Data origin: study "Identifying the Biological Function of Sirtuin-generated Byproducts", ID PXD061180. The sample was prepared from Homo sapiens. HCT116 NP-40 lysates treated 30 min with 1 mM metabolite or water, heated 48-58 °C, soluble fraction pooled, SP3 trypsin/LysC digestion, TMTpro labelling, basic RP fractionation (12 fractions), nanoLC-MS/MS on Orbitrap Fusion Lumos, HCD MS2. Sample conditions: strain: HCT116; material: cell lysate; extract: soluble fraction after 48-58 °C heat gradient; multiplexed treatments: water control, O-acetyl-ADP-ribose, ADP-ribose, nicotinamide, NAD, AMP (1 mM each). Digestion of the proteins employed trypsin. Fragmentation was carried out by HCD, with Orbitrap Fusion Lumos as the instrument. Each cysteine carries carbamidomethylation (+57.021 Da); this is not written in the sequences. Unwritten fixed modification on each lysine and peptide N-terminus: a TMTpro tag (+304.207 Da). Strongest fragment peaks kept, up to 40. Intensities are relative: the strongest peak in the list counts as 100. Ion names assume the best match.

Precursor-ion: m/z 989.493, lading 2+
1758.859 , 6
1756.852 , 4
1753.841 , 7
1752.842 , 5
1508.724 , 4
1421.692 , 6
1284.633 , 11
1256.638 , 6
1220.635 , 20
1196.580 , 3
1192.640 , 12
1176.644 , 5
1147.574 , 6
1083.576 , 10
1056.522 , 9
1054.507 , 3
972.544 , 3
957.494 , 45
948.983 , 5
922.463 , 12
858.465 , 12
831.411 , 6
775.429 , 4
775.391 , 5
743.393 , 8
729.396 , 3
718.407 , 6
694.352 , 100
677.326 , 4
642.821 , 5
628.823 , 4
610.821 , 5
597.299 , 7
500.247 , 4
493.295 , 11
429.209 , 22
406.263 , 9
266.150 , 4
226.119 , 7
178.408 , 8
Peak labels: 429.209 is y4 | 500.247 is y5 | 597.299 is y6 | 694.352 is y7 | 831.411 is y8 | 1056.522 is y10 | 406.263 is b1 | 493.295 is b2 | 718.407 is b4 | 775.429 is b5 | 922.463 is b6 | 1147.574 is b8 | 1284.633 is b9 | 642.821 is b9 2+ | 775.391 is b12 2+ | 677.326 is y7-NH3 | 1196.580 is y12-CH4SO | 1421.692 is y14-CH4SO | 1508.724 is y15-CH4SO | 858.465 is b6-CH4SO | 1083.576 is b8-CH4SO | 1220.635 is b9-CH4SO | 1256.638 is a9 | 957.494 is precursor-CH4SO 2+ | 226.119 is int(PQ) | 266.150 is int(PPA)
Peptide: TSPQGM[Oxidation]PQHPPAPQGQ [0.99]
Molecular formula: C78[13C]7H133N23[15N]2O27S; Calculated monoisotopic mass: 1976.9699 Da; Bond coverage: 10 of 15; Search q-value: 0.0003; Protein match: Far upstream element-binding protein 1 (FUBP1, Q96AE4); Protein positions: 629-644; Species: Homo sapiens; Peptide ends: one end was not made by the enzyme